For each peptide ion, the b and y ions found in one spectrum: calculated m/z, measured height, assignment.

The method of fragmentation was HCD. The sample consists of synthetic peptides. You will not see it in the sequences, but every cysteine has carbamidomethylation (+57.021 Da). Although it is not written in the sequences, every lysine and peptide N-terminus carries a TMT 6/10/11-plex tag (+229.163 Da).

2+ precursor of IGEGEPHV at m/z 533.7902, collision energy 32
[
(255.145 19) "y2+"
(343.254 6) "b1+"
(352.198 45) "y3+"
(400.276 2) "b2+"
(475.251 36) "b7++"
(529.318 11) "b3+"
(586.340 11) "b4+"
(715.382 100) "b5+"
(724.326 1) "y7+"
(812.435 19) "b6+"
]

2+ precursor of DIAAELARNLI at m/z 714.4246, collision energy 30
[
(245.186 8) "y2+"
(345.197 100) "b1+"
(359.229 3) "y3+"
(458.281 47) "b2+"
(515.330 5) "y4+"
(529.318 26) "b3+"
(535.314 84) "b8++"
(586.367 11) "y5+"
(592.335 52) "b9++"
(600.355 21) "b4+"
(648.877 89) "b10++"
(699.451 25) "y6+"
(729.398 39) "b5+"
(828.494 6) "y7+"
(842.482 12) "b6+"
(899.531 10) "y8+"
(913.519 8) "b7+"
(970.568 19) "y9+"
(1083.652 19) "y10+"
]

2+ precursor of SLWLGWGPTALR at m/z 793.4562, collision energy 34
[
(175.119 72) "y1+"
(288.203 7) "y2+"
(317.202 73) "b1+"
(359.240 5) "y3+"
(430.286 89) "b2+"
(557.341 14) "y5+"
(614.362 41) "y6+"
(616.366 84) "b3+"
(729.450 69) "b4+"
(786.471 60) "b5+"
(800.441 26) "y7+"
(857.463 100) "y8+"
(970.547 60) "y9+"
(972.550 47) "b6+"
(1029.572 40) "b7+"
(1156.626 57) "y10+"
(1227.672 7) "b9+"
(1269.710 34) "y11+"
(1298.709 10) "b10+"
(1411.794 15) "b11+"
]

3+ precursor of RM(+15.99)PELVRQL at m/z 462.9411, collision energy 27
[
(132.102 17) "y1+"
(193.639 33) "b1++"
(260.160 17) "y2+"
(267.157 100) "b2++"
(380.205 50) "b4++"
(386.271 17) "b1+"
(416.262 42) "y3+"
(427.758 25) "y7++"
(436.747 33) "b5++"
(486.281 42) "b6++"
(515.330 67) "y4+"
(628.414 83) "y5+"
(854.509 67) "y7+"
]

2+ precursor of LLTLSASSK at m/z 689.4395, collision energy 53
[
(343.254 100) "b1+"
(376.276 14) "y1+"
(456.338 41) "b2+"
(463.308 10) "y2+"
(550.340 7) "y3+"
(557.386 20) "b3+"
(621.377 3) "y4+"
(670.470 4) "b4+"
(708.409 4) "y5+"
(757.502 2) "b5+"
(821.493 1) "y6+"
]

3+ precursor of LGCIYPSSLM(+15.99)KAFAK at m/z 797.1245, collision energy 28
[
(343.254 86) "b1+"
(376.276 57) "y1+"
(400.276 29) "b2+"
(447.313 29) "y2+"
(511.842 29) "y5++"
(560.306 29) "b3+"
(585.359 29) "y6++"
(594.381 57) "y3+"
(665.418 43) "y4+"
(673.390 43) "b4+"
(685.418 14) "y8++"
(777.460 100) "y10++"
(836.454 71) "b5+"
(858.992 57) "y11++"
(862.978 29) "b11++"
(898.496 43) "b12++"
(972.030 14) "b13++"
(1007.549 14) "b14++"
(1024.060 71) "y14++"
]

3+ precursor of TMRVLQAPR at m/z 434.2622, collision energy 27
[
(175.119 37) "y1+"
(236.137 4) "y4++"
(272.172 16) "y2+"
(292.679 10) "y5++"
(309.683 75) "b3++"
(331.218 10) "b1+"
(342.214 2) "y6++"
(343.209 37) "y3+"
(359.218 8) "b4++"
(415.760 10) "b5++"
(420.264 43) "y7++"
(462.258 16) "b2+"
(471.267 78) "y4+"
(479.789 49) "b6++"
(485.784 12) "y8++"
(515.307 100) "b7++"
(563.834 20) "b8++"
(584.352 24) "y5+"
(683.420 16) "y6+"
]